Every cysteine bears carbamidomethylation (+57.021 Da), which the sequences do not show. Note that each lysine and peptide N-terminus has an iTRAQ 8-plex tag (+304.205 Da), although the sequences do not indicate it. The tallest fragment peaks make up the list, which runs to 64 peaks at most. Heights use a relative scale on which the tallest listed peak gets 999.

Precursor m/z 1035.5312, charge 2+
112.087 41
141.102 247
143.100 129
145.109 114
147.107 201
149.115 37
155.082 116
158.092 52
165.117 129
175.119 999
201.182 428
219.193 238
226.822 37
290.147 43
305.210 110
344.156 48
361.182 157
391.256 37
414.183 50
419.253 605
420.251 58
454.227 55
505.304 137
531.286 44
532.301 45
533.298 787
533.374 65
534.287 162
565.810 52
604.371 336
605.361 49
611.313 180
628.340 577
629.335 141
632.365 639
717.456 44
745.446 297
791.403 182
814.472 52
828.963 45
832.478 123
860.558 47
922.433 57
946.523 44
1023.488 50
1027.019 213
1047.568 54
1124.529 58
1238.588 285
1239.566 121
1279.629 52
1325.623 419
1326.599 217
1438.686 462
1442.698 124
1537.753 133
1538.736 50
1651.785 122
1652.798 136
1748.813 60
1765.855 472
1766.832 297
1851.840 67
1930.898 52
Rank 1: NNVLSGGTTMYPGIADR (almost certain)
Formula: C81[13C]7H144N25[15N]O29S
Theoretical neutral mass: 2069.0518 Da
Explained intensity: 68%
Bond coverage: 14 of 16
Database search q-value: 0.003
Neutral mass: 2069.048 Da
Peptide ends: one end was not made by the enzyme
Marked peaks: 175.12 y1, 290.15 y2, 361.18 y3, 531.29 y5, 628.34 y6, 791.40 y7, 922.43 y8, 1023.49 y9, 1124.53 y10, 1238.59 y12, 1325.62 y13, 1438.69 y14, 1537.75 y15, 1651.79 y16, 419.25 b1, 533.30 b2, 632.37 b3, 745.45 b4, 832.48 b5, 946.52 b7, 1047.57 b8, 1442.70 b11, 158.09 y1-NH3, 344.16 y3-NH3, 611.31 y6-NH3, 814.47 b5-H2O, 391.26 a1, 505.30 a2, 604.37 a3, 717.46 a4, 1027.02 prec-NH3(2+), 155.08 PG internal, 454.23 PGIAD internal, 112.09 immonium R-NH3, 305.21 whole tag, 1652.80 y16+i

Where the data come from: Proteolytic enzyme: trypsin. Spectra from Q Exactive.